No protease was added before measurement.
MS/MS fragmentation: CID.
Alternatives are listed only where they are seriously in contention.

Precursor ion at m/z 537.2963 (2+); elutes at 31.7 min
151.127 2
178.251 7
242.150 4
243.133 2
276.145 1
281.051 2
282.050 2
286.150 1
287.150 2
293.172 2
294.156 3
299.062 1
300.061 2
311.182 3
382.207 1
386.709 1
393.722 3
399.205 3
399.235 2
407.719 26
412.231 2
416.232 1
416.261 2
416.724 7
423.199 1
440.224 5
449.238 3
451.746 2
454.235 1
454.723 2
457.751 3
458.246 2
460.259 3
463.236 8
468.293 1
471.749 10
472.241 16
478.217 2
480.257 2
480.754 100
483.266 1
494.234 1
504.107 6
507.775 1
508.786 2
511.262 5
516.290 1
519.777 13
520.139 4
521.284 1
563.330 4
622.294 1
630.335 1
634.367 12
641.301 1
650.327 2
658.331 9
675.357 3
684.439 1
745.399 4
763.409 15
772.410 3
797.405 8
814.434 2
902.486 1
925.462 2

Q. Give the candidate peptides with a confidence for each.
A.
1) GPREAFRQL, 99%

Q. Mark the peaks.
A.
m/z 416.261: y3
m/z 563.330: y4
m/z 634.367: y5
m/z 763.409: y6
m/z 382.207: y6^2
m/z 460.259: y7^2
m/z 508.786: y8^2
m/z 311.182: b3
m/z 440.224: b4
m/z 511.262: b5
m/z 658.331: b6
m/z 814.434: b7
m/z 407.719: b7^2
m/z 471.749: b8^2
m/z 242.150: y2-H2O
m/z 243.133: y2-NH3
m/z 399.235: y3-NH3
m/z 745.399: y6-H2O
m/z 902.486: y7-NH3
m/z 451.746: y7-NH3^2
m/z 293.172: b3-H2O
m/z 294.156: b3-NH3
m/z 423.199: b4-NH3
m/z 494.234: b5-NH3
m/z 641.301: b6-NH3
m/z 797.405: b7-NH3
m/z 399.205: b7-NH3^2
m/z 925.462: b8-NH3
m/z 463.236: b8-NH3^2
m/z 412.231: a4
m/z 483.266: a5
m/z 630.335: a6
m/z 286.150: internal-RE

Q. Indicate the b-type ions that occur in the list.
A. b3, b4, b5, b6, b7 and b8.